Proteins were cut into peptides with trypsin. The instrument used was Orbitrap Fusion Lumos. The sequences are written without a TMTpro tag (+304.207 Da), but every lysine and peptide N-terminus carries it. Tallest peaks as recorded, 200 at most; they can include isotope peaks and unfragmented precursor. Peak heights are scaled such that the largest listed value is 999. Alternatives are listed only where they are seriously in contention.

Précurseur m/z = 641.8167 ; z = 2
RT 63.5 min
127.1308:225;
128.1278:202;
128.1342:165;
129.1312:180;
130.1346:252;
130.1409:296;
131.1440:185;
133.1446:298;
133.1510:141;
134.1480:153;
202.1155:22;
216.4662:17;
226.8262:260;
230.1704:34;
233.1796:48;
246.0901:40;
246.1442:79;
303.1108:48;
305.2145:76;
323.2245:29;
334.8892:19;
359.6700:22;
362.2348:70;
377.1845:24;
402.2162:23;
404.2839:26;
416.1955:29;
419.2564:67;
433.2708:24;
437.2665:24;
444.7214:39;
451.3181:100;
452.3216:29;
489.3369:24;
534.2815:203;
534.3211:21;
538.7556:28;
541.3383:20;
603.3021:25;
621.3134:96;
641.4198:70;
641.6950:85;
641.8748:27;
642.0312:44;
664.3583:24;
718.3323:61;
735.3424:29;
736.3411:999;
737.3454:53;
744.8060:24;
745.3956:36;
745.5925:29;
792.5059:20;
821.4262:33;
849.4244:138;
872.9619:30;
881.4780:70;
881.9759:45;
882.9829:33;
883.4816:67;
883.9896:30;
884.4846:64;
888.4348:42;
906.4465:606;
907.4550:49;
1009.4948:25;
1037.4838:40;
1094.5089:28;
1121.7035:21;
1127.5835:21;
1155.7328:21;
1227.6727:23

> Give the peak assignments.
{"127.1308": "tag reporter", "128.1278": "tag reporter", "128.1342": "tag reporter", "129.1312": "tag reporter", "130.1346": "tag reporter", "130.1409": "tag reporter", "131.1440": "tag reporter", "133.1446": "tag reporter", "133.1510": "tag reporter", "134.1480": "tag reporter", "246.0901": "int GMG", "246.1442": "y3+", "303.1108": "int GMGG", "305.2145": "intact tag", "362.2348": "b1+", "377.1845": "y4+", "419.2564": "b2+", "534.2815": "b3+", "603.3021": "b4-H2O+", "621.3134": "b4+", "718.3323": "b5-H2O+", "736.3411": "b5+", "737.3454": "b5+ iso1", "821.4262": "a6+", "849.4244": "b6+", "888.4348": "b7-H2O+", "906.4465": "b7+", "907.4550": "b7+ iso1", "1009.4948": "a8+", "1037.4838": "b8+", "1094.5089": "b9+"}

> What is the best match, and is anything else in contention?
GGN(deam)SDIGMGGI (0.99)